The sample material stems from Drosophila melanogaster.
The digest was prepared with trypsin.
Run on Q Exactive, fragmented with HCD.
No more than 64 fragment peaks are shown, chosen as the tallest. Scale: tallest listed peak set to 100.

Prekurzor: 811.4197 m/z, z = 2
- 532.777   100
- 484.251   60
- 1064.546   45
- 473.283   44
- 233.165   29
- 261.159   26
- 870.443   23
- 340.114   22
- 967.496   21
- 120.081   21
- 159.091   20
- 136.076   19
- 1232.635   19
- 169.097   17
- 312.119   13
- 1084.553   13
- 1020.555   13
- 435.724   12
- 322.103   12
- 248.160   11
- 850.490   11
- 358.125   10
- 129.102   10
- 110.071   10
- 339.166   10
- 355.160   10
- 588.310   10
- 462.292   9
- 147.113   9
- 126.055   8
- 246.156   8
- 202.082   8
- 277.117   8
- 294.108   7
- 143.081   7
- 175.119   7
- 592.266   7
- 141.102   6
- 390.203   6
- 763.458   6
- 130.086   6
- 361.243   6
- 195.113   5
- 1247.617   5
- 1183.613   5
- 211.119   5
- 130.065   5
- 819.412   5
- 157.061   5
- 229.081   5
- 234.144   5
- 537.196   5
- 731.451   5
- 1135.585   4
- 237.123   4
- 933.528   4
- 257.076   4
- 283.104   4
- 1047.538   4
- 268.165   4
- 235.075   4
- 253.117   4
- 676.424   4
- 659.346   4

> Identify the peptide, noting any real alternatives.
IFEPAPPPNAN[Deamidated]GAIGR, probability 99%

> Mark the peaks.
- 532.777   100 y11++
- 484.251   60 y10++
- 1064.546   45 y11+
- 473.283   44 y5+
- 233.165   29 a2+
- 261.159   26 b2+
- 870.443   23 y9+
- 340.114   22 none
- 967.496   21 y10+
- 120.081   21 imm. F
- 159.091   20 none
- 136.076   19 none
- 1232.635   19 y13+
- 169.097   17 internal PA
- 312.119   13 none
- 1084.553   13 none
- 1020.555   13 none
- 435.724   12 y9++
- 322.103   12 none
- 248.160   11 none
- 850.490   11 none
- 358.125   10 none
- 129.102   10 none
- 110.071   10 none
- 339.166   10 none
- 355.160   10 none
- 588.310   10 y6+
- 462.292   9 none
- 147.113   9 none
- 126.055   8 none
- 246.156   8 none
- 202.082   8 none
- 277.117   8 internal FE
- 294.108   7 none
- 143.081   7 none
- 175.119   7 y1+
- 592.266   7 none
- 141.102   6 internal PA-CO
- 390.203   6 b3+
- 763.458   6 none
- 130.086   6 none
- 361.243   6 none
- 195.113   5 internal PP
- 1247.617   5 none
- 1183.613   5 none
- 211.119   5 none
- 130.065   5 none
- 819.412   5 none
- 157.061   5 none
- 229.081   5 none
- 234.144   5 none
- 537.196   5 none
- 731.451   5 none
- 1135.585   4 y12+
- 237.123   4 none
- 933.528   4 none
- 257.076   4 none
- 283.104   4 none
- 1047.538   4 none
- 268.165   4 none
- 235.075   4 none
- 253.117   4 none
- 676.424   4 none
- 659.346   4 y7+

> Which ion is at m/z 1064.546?
m/z 1064.546 is y11+: the last 11 residues (PPPNANGAIGR), charge 1+.